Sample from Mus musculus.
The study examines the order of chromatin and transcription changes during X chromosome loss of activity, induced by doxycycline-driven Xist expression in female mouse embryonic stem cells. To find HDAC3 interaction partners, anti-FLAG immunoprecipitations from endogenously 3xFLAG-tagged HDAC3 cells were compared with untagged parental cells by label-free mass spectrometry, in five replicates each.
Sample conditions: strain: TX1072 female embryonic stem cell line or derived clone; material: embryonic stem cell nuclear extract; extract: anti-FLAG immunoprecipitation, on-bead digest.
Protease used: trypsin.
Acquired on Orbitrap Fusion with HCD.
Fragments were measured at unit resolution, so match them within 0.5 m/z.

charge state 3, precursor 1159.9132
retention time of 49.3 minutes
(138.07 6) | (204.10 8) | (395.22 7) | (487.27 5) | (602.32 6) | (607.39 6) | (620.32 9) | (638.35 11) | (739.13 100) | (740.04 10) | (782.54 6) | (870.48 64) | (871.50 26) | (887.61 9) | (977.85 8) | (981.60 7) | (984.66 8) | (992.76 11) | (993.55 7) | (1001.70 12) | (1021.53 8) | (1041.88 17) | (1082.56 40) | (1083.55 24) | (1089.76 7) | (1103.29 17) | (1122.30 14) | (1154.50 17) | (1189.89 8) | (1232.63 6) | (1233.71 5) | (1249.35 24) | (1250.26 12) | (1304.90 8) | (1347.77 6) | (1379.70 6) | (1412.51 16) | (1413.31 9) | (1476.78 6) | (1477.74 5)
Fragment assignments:
- y5, 487.27
- y10, 870.48
- y12 +PD, 1082.56
- y15 +PTV, 1379.70
- y16 +P, 1476.78
- y16++, 739.13
- y17++ +S, 782.54
- y19++ +PL, 887.61
- y26++, 1249.35
- y29++ +PQT, 1412.51
- y32+++ +PTT, 1041.88
- y34+++ +PS, 1103.29
- y35+++ +G, 1122.30
- b10, 981.60
- b13 +PGP, 1232.63
- b20++, 1001.70
- b26++, 1304.90
- b7-NH3, 638.35
- b20-H2O++, 992.76
- b22-H2O++, 1089.76
- b24-H2O++, 1189.89
- y10 iso1, 871.50
- y12 iso1, 1083.55
- b13 iso1, 1233.71
- y16 iso1, 1477.74
Proposed peptides:
#1 NGPSPTTPQTPGPQKESPLSPPTVPDPGGATPGSAR: probable
Modifications: none
Calculated mass: 3476.7172 Da
Cleavages seen: 13 of 35
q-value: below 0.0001
Protein's organism: Mus musculus
Precursor neutral mass: 3476.718 Da